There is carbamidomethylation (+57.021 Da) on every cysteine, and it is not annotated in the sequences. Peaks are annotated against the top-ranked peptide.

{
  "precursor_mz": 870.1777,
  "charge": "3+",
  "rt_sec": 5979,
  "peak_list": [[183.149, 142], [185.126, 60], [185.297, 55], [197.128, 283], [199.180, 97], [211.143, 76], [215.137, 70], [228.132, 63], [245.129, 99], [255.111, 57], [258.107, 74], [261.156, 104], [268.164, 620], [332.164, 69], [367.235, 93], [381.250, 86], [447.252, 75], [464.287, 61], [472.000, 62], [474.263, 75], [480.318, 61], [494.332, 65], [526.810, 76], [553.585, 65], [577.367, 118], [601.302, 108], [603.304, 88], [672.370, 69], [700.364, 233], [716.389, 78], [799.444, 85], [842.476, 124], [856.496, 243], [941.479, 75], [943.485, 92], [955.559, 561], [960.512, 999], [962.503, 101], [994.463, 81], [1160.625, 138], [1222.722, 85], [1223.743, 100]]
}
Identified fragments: y2 +NK at 261.156; y4 +NV at 474.263; y5 +E at 603.304; y6 +I at 716.389; y8 +PF at 960.512; y10 +TV at 1160.625; b9 at 856.496; b10 +V at 955.559; b13 +PLG at 1222.722; y8-NH3 at 943.485; a2 at 199.180; internal PL-CO at 183.149; internal LA at 185.126; internal VP at 197.128; internal PL at 211.143; internal IT at 215.137; internal PF at 245.129; internal AVP at 268.164; internal LAM(+15.99) at 332.164; internal VPLG at 367.235; internal AVPL at 381.250; internal PLGLI at 494.332; internal PFIENV at 700.364
Sequence: LLGVLAM(+15.99)AAVPLGLITVPFIENVNK
Probability: 0.90
Modified residues: oxidation on M7
Chemical formula: C122H206N28O32S
Theoretical neutral mass: 2607.5074 Da
Precursor mass error: +1.5 ppm
Backbone bonds with an ion: 9 of 24
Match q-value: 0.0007
Protein's organism: Phaeodactylum tricornutum
Neutral mass: 2607.511 Da

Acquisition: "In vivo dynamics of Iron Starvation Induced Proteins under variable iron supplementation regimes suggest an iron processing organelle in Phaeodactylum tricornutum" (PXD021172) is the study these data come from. The analysed material came from Phaeodactylum tricornutum. Sample details: material: cells. Protease used: trypsin. Acquisition was done on Q Exactive Plus.